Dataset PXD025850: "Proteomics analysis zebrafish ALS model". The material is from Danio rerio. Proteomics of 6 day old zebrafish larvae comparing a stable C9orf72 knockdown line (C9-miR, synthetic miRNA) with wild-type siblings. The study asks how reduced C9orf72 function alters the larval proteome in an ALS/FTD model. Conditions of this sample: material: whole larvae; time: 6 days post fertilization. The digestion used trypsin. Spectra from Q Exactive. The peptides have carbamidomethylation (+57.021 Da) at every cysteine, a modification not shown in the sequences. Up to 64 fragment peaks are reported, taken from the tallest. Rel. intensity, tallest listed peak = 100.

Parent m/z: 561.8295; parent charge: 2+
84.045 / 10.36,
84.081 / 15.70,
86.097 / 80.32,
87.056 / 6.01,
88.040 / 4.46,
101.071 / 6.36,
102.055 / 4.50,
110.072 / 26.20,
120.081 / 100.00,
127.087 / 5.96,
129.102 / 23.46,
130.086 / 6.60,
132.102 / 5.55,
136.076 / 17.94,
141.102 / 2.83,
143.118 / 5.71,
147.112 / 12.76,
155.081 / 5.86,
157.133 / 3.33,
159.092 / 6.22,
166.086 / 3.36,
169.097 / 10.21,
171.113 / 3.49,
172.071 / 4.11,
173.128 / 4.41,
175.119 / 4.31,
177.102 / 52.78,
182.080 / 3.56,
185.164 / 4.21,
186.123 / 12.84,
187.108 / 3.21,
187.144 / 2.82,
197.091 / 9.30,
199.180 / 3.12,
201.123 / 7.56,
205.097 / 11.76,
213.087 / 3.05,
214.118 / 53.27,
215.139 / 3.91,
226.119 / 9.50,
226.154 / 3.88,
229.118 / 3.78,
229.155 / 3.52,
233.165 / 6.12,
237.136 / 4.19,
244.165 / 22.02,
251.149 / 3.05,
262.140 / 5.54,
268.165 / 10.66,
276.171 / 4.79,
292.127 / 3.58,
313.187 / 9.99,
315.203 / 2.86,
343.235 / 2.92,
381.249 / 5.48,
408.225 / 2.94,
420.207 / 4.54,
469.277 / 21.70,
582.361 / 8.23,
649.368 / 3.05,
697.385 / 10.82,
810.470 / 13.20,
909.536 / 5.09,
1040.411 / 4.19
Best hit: VNVLDLPGAPK [99%]
Modifications: none
Precursor mass error: -0.0 ppm
Intensity explained: 47%
Species: Danio rerio
Residues the ladder does not order: V1-N2, P7-G8
Interpreted peaks: {"imm. L/I": 86.10, "b2": 214.12, "y1-H2O": 129.10, "y2": 244.17, "y5": 469.28, "imm. K-NH3": 84.08, "y8": 810.47, "a2": 186.12, "y1": 147.11, "y7": 697.39, "int. LPG": 268.17, "b3": 313.19, "int. PGA": 226.12, "b2-NH3": 197.09, "y6": 582.36, "y1-NH3": 130.09, "imm. N": 87.06, "y9": 909.54, "imm. D": 88.04, "y2-H2O": 226.15, "y3": 315.20}